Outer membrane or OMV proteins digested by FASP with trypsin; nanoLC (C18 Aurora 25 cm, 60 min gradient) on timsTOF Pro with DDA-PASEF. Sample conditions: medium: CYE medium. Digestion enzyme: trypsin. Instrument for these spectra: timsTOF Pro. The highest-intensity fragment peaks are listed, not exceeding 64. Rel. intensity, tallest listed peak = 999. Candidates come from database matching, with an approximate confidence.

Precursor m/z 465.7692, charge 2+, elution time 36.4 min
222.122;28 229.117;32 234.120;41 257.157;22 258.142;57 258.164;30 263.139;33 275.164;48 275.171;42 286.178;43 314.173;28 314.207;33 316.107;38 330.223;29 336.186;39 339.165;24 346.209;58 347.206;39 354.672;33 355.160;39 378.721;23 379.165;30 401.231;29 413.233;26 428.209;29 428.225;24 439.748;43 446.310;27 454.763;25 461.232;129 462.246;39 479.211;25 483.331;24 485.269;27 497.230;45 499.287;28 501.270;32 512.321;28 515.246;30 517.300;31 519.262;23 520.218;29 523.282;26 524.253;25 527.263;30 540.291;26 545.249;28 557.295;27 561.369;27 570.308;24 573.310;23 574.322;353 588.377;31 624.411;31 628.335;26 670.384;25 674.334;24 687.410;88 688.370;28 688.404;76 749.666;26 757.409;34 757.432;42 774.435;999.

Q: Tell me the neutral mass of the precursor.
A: M = (m/z − 1.00728) × 2 = 929.524 Da.

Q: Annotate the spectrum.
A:
* 275.171 = y(2)
* 346.209 = y(3)
* 461.232 = y(4)
* 574.322 = y(5)
* 687.410 = y(6)
* 774.435 = y(7)
* 258.142 = y(2)-NH3
* 557.295 = y(5)-NH3
* 670.384 = y(6)-NH3
* 757.409 = y(7)-NH3
* 378.721 = y(7)-H2O 2+
* 229.117 = int. LD
* 314.207 = int. SLL

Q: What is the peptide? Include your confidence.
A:
  GVSLLDAQK	very strong, 99%

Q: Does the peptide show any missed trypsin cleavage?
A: None.

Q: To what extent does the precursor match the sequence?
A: The expected m/z is 465.7664, making the error +6.1 ppm.

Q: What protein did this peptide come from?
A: Allosteric NADP-dependent malic enzyme (SAMN05444388_101263, A0A1M5G5Q8), residues 520 to 528 (other genes whose proteins hold it: 1).

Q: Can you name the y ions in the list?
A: y2, y3, y4, y5, y6 and y7.